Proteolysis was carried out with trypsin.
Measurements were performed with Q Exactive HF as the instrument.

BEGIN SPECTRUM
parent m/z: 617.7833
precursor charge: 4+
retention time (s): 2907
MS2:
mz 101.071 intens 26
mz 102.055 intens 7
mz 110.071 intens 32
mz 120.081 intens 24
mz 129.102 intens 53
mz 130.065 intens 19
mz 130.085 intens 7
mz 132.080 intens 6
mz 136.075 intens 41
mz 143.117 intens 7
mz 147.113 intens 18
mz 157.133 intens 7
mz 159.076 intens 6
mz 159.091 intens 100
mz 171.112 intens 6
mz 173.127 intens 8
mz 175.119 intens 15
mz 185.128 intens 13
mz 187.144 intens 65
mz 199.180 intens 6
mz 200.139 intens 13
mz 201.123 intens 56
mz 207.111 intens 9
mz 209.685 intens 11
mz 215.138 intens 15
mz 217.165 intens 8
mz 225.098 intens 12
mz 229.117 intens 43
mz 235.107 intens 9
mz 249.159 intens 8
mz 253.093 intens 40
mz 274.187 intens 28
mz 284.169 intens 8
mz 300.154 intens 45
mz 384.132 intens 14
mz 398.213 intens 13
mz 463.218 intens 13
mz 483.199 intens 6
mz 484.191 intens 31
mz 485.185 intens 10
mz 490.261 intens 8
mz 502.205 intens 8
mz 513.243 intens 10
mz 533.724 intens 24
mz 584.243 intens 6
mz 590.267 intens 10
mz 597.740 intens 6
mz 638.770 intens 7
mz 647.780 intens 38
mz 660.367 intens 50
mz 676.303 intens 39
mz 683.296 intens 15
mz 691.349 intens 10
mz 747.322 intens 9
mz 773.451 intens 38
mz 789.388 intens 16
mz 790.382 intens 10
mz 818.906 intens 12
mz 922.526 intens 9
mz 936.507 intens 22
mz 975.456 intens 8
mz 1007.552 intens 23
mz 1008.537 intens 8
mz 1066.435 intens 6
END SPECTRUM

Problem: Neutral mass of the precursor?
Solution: 2467.104 Da, found by subtracting 1.00728 from the m/z and multiplying the difference by 4.

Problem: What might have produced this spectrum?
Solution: DHMVTMHDVLDAQWLYDNHK (99%)

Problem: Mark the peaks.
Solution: immonium Q at 101.071, immonium H at 110.071, y1-H2O at 129.102, y1-NH3 at 130.085, immonium Y at 136.075, y1 at 147.113, immonium W at 159.091, VT-CO internal at 173.127, VT internal at 201.123, a2 at 225.098, b2 at 253.093, y2 at 284.169, b3 at 384.132, y3 at 398.213, b4 at 483.199, b8++ at 484.191, y4 at 513.243, b9++ at 533.724, b5 at 584.243, b10++ at 590.267, b11-H2O++ at 638.770, b11++ at 647.780, y5 at 676.303, b12++ at 683.296, b13++ at 747.322, y6 at 789.388, y7 at 975.456, b9 at 1066.435
Further peaks fit a co-eluting peptide: DIAYLGITDVR, charge 2, m/z 618.34; its peaks: y1 at 175.119, b2 at 229.117, y2 at 274.187, b3 at 300.154, b4 at 463.218, y4 at 490.261, y6 at 660.367, y7 at 773.451, y8 at 936.507, y9 at 1007.552